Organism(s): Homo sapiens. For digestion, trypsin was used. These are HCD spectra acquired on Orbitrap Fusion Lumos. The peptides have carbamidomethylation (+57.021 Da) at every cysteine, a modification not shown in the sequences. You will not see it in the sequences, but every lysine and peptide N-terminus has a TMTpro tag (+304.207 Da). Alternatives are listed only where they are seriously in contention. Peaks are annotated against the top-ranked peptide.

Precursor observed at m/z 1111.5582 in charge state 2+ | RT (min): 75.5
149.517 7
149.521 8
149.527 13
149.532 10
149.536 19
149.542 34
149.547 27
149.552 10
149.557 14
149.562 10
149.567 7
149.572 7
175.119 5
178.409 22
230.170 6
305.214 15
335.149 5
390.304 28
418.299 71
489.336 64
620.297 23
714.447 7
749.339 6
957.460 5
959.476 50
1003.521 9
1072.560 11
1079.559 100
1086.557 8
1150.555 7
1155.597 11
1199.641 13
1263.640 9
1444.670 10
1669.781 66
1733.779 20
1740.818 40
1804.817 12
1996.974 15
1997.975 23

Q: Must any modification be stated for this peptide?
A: Affirmative: oxidation on M7.

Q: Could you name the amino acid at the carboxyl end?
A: It is arginine (R).

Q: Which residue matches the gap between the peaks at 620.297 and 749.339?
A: A difference of 129.042 is observed; it matches glutamate (E), residue mass 129.043.

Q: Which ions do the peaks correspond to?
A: [(175.12, "y1 +R"), (335.15, "y2 +C"), (620.30, "y4 +WV"), (749.34, "y5 +E"), (959.48, "y7 +PI"), (1072.56, "y8 +I"), (1733.78, "y13"), (1804.82, "y14 +A"), (418.30, "b1 +I"), (489.34, "b2 +A"), (714.45, "b4 +PQ"), (1003.52, "b6 +CE"), (1150.56, "b7 +M(ox)"), (1263.64, "b8 +I"), (1155.60, "y9-CH4SO"), (1444.67, "y11-CH4SO"), (1669.78, "y13-CH4SO"), (1740.82, "y14-CH4SO"), (1086.56, "b7-CH4SO"), (1199.64, "b8-CH4SO"), (390.30, "a1"), (1079.56, "p-CH4SO++"), (305.21, "intact tag")]

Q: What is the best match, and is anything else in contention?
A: IAPQCEM(ox)IPIEWVCR
How sure: near certain, 99%

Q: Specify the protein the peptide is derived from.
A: Bifunctional phosphoribosylaminoimidazole carboxylase/phosphoribosylaminoimidazole succinocarboxamide synthetase (PAICS, P22234), residues 87 to 101.

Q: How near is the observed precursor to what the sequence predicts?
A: Error 0.0 ppm vs. calculated m/z 1111.5582.

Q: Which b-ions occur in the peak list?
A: b1, b2, b4, b6, b7 and b8.

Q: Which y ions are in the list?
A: y1, y2, y4, y5, y7, y8, y13 and y14.